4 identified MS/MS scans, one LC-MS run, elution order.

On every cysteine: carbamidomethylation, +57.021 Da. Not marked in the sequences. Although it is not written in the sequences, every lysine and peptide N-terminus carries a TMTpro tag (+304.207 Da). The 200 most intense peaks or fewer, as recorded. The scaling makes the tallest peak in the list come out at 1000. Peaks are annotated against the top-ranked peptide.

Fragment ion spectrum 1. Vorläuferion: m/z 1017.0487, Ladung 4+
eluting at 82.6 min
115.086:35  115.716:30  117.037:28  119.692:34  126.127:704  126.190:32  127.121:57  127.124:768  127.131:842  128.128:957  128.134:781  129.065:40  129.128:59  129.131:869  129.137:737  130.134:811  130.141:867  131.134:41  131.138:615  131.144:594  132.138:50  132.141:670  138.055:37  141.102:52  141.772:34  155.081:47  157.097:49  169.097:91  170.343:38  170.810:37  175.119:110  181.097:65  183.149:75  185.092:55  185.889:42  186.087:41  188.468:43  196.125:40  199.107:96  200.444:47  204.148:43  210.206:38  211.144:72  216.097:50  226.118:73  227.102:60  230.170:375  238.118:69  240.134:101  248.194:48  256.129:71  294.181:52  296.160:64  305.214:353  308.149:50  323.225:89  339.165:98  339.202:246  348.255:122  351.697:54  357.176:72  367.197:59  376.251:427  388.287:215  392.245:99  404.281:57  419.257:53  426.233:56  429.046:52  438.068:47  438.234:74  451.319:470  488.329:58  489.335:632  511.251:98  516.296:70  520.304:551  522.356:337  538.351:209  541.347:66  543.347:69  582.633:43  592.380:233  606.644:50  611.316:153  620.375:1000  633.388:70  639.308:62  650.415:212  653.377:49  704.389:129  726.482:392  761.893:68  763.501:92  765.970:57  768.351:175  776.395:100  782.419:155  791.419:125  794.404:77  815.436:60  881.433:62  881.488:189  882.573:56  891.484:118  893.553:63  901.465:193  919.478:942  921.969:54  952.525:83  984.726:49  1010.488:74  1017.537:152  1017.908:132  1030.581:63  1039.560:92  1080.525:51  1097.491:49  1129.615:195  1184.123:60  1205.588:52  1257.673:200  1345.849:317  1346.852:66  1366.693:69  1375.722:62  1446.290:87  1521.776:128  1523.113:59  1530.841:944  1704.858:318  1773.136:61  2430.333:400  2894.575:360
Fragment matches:
126.127 reporter
127.121 reporter
127.124 reporter
127.131 reporter
128.128 reporter
128.134 reporter
129.128 reporter
129.131 reporter
129.137 reporter
130.134 reporter
130.141 reporter
131.134 reporter
131.138 reporter
131.144 reporter
132.138 reporter
132.141 reporter
238.118 int(PSA-H2O)
240.134 int(PAA)
256.129 int(PSA)
296.160 int(PTP)
305.214 intact tag
339.202 int(QPL)
357.176 int(PSAT)
367.197 int(PTPA)
392.245 b1
426.233 int(SQPL)
438.234 int(PTPAA)
451.319 y1
511.251 int(PPTSQ)
520.304 b2
522.356 y2
611.316 int(PLQSGQ)
633.388 y3-NH3
639.308 int(PPTSQQ)
650.415 y3
704.389 b4
763.501 y4
791.419 b5
891.484 a6
901.465 b6-H2O
919.478 b6
1129.615 b8
1257.673 b9
1530.841 y11
Top hit: SQPSSQPLQSGQVLPSATPTPAAPPTSQQELQAK [probable, 90%]
Molecular formula: C164[13C]14H292N44[15N]4O59
From protein: Nuclear receptor coactivator 5 (Ncoa5, Q91W39)

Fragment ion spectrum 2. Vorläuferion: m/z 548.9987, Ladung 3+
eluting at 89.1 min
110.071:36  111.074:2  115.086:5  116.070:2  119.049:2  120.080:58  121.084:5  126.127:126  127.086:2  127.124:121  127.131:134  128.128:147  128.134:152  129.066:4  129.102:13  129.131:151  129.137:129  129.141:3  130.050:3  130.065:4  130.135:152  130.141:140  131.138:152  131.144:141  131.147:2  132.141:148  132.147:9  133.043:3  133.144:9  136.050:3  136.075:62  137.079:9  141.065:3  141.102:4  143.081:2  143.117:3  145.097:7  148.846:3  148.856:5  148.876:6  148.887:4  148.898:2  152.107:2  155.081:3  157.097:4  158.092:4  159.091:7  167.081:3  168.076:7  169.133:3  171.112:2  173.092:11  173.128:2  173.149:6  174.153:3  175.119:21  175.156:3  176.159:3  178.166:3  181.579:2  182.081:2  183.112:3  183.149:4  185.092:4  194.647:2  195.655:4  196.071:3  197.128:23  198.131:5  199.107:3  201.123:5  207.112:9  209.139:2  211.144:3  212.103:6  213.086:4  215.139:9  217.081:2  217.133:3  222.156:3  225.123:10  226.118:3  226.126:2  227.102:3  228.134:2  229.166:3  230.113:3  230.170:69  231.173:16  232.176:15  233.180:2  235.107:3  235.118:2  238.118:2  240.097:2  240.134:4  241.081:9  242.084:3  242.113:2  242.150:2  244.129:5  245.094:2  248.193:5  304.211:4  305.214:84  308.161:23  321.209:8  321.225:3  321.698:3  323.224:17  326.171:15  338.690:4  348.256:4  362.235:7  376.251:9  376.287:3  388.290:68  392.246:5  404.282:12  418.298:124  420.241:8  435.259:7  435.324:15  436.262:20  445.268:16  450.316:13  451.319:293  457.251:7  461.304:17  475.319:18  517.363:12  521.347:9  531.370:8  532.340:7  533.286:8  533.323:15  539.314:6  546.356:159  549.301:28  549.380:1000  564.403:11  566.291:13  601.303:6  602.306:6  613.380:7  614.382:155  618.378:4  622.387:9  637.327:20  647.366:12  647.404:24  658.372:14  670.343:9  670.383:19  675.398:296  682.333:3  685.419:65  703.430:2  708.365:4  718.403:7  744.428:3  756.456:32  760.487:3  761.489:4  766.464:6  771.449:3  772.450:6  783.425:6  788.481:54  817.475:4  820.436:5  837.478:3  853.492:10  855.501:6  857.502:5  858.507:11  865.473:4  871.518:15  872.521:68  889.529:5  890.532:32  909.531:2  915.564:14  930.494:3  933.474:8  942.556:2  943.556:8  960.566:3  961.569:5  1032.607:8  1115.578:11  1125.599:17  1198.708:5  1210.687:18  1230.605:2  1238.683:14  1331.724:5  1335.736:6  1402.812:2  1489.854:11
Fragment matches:
115.086 int(AA-CO)
126.127 reporter
127.124 reporter
127.131 reporter
128.128 reporter
128.134 reporter
129.131 reporter
129.137 reporter
129.141 reporter
130.135 reporter
130.141 reporter
131.138 reporter
131.144 reporter
131.147 reporter
132.141 reporter
132.147 reporter
133.144 reporter
136.075 immonium Y
137.079 immonium Y iso1
143.081 int(AA)
145.097 int(TA-CO)
155.081 int(TA-H2O)
173.092 int(TA)
197.128 int(LT-H2O)
198.131 int(LT-H2O) iso1
207.112 int(AY-CO)
215.139 int(LT)
226.118 int(TAA-H2O)
235.107 int(AY)
244.129 int(TAA)
305.214 intact tag
418.298 b1
451.319 y1
546.356 b2
614.382 y2
647.404 a3
658.372 b3-NH3
675.398 b3
685.419 y3
756.456 y4
760.487 a4
771.449 b4-NH3
788.481 b4
857.502 y5
871.518 b5-H2O
889.529 b5
942.556 b6-H2O
960.566 b6
Top hit: LQELTAAYK [secure, 99%]
Molecular formula: C63[13C]14H127N13[15N]4O21
From protein: mRNA (2'-O-methyladenosine-N(6)-)-methyltransferase (Pcif1, P59114)
Probably co-isolated: INDAFLHVMQR (3+, m/z 549.97): y1 175.119, b2 532.340, y4 533.286, b3 647.366, y5 670.343, b4 718.403, y6 783.425, b5 865.473, y7 930.494, y10 1230.605

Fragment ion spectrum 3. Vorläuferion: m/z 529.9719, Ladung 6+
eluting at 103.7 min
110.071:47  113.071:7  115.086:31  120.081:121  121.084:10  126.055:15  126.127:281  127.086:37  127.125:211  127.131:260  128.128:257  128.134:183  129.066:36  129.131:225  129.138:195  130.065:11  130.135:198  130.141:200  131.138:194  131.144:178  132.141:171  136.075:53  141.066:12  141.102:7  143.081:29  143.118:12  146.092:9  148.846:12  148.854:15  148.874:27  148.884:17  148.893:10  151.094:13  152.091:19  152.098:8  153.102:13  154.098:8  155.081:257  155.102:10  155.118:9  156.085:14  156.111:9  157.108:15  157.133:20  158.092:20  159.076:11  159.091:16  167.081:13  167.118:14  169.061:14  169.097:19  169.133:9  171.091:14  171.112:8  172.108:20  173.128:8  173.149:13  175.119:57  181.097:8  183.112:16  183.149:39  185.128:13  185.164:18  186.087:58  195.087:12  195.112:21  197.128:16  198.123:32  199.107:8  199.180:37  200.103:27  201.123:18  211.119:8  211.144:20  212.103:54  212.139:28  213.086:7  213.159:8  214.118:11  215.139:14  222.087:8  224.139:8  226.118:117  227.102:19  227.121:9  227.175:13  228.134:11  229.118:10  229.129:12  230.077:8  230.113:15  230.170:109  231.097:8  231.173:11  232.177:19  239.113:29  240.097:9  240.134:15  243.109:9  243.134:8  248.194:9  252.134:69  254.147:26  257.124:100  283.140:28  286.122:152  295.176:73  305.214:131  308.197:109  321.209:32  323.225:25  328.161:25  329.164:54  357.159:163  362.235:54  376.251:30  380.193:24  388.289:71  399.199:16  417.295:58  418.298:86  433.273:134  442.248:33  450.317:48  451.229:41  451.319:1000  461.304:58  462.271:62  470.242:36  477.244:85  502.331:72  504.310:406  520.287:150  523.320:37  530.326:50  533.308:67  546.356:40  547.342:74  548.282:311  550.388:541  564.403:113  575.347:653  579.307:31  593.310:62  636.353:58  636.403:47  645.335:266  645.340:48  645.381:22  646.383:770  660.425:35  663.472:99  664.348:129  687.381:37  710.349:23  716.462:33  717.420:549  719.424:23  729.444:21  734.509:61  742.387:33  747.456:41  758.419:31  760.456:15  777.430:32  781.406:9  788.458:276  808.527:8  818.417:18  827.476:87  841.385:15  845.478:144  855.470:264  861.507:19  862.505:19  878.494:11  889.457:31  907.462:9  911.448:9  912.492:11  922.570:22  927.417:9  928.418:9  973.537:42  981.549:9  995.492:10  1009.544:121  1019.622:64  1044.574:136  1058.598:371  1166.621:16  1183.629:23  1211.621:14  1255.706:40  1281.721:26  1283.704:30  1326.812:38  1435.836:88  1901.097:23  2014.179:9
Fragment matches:
115.086 int(AA-CO)
126.127 reporter
127.086 int(PG-CO)
127.125 reporter
127.131 reporter
128.128 reporter
128.134 reporter
129.066 int(AG)
129.131 reporter
129.138 reporter
130.135 reporter
130.141 reporter
131.138 reporter
131.144 reporter
132.141 reporter
141.066 int(GT-H2O)
141.102 int(AP-CO)
143.081 int(AA)
155.081 int(PG)
156.085 int(PG) iso1
157.133 int(AI-CO)
158.092 int(GQ-CO)
159.076 int(GT)
167.118 int(PP-CO)
169.097 int(AP)
169.133 int(VP-CO)
172.108 int(QA-CO)
173.128 int(TV-CO)
183.112 int(TV-H2O)
183.149 int(PL-CO)
185.128 int(AI)
185.164 int(IV-CO)
186.087 int(GQ)
195.112 int(PP)
197.128 int(VP)
200.103 int(QA)
201.123 int(TV)
211.144 int(PL)
212.103 int(AGT-H2O)
213.159 int(IV)
214.118 int(AAA)
226.118 int(PGA)
227.121 int(PGA) iso1
230.113 int(AGT)
252.134 int(PPG)
257.124 int(AGQ)
283.140 int(GAPG)
286.122 int(PGM)
305.214 intact tag
308.197 int(PPL)
328.161 int(AAGQ)
357.159 int(PGMA)
362.235 b1
380.193 int(PGAPG)
433.273 b2
451.229 int(PGAPGA)
451.319 y1
462.271 int(PPLPG)
470.242 int(PGMAI)
477.244 int(PPGAPG)
504.310 b3
533.308 int(PGAPPL)
550.388 y2
575.347 b4
593.310 int(PPLPGM)
646.383 b5
663.472 y3
717.420 b6
719.424 y12-NH3++
734.509 y4
788.458 b7
827.476 b8-H2O
845.478 b8
922.570 y6
973.537 b9
1019.622 y7
1044.574 b10
1283.704 b13-H2O
1326.812 y10
Top hit: GAAAAAAGQAGTVPPGAPGAPPLPGMAIVK [secure, 99%]
Molecular formula: C130[13C]14H238N34[15N]4O39S
From protein: Transcription intermediary factor 1-beta (Trim28, Q62318)

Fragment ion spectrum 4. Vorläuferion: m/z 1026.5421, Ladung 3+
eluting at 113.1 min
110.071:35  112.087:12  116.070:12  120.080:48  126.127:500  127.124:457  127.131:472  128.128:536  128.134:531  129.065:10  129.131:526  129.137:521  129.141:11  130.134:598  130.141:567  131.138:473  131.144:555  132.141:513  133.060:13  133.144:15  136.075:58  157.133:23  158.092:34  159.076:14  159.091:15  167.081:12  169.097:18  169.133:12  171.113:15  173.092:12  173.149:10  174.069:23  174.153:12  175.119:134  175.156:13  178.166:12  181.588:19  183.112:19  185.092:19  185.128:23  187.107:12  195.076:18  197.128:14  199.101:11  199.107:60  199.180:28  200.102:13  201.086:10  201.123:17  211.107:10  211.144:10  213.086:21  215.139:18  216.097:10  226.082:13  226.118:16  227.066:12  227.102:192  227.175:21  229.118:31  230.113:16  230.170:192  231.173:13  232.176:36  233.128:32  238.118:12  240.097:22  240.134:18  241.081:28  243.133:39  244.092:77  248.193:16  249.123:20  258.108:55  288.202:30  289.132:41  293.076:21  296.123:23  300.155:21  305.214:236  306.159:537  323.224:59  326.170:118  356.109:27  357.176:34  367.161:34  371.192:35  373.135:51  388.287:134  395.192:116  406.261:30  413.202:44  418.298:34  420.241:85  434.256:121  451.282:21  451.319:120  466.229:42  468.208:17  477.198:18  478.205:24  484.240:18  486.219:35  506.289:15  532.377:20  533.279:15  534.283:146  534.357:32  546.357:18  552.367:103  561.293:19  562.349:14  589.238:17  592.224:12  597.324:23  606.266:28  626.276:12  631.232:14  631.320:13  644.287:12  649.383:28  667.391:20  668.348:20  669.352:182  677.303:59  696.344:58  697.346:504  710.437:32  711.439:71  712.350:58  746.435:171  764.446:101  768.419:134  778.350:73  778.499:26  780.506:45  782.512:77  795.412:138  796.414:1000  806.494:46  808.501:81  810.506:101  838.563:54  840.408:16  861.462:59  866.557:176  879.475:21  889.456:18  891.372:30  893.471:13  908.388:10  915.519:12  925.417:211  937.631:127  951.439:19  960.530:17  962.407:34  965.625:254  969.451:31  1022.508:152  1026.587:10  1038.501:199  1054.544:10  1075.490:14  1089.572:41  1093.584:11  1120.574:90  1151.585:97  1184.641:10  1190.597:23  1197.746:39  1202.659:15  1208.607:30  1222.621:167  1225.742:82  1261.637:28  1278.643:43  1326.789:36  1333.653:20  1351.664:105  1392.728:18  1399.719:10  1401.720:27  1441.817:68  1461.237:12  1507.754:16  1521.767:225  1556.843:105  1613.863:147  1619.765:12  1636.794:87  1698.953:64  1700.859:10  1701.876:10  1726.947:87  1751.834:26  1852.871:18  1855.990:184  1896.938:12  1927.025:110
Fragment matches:
112.087 immonium R-NH3
120.080 immonium F
126.127 reporter
127.124 reporter
127.131 reporter
128.128 reporter
128.134 reporter
129.131 reporter
129.137 reporter
129.141 reporter
130.134 reporter
130.141 reporter
131.138 reporter
131.144 reporter
132.141 reporter
133.144 reporter
136.075 immonium Y
158.092 y1-NH3
175.119 y1
289.132 y2-NH3
300.155 int(GLE)
305.214 intact tag
306.159 y2
371.192 int(GLEA)
406.261 a1
434.256 b1
477.198 int(PYTD)
478.205 y4
589.238 y5-NH3
592.224 int(PYTDD)
606.266 y5
677.303 y6
778.350 y7
838.563 a2
866.557 b2
908.388 y8-NH3
925.417 y8
937.631 a3
965.625 b3
1038.501 y9
1151.585 y10
1197.746 a5
1222.621 y11
1225.742 b5
1326.789 b6
1333.653 y12-H2O
1351.664 y12
1441.817 b7
1521.767 y14
1556.843 b8
1613.863 b9
1619.765 y15-NH3
1636.794 y15
1698.953 a10
1726.947 b10
1751.834 y16
1852.871 y17
1855.990 b11
1927.025 b12
Top hit: EKVPYTDDGLEAIIFTAQGDMR [secure, 99%]
Molecular formula: C124[13C]14H219N29[15N]4O43S
From protein: Replication factor C subunit 2 (Rfc2, Q9WUK4)

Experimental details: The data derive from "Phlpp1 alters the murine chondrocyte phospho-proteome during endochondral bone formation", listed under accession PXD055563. The sample originates from Mus musculus. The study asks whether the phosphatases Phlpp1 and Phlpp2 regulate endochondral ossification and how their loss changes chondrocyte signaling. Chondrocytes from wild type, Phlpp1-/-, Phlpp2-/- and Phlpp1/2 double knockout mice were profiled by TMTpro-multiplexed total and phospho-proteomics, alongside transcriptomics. Experimental condition: material: chondrocytes; extract: total protein (unenriched); fraction: 01. The protease used was trypsin. Run on Orbitrap Fusion Lumos.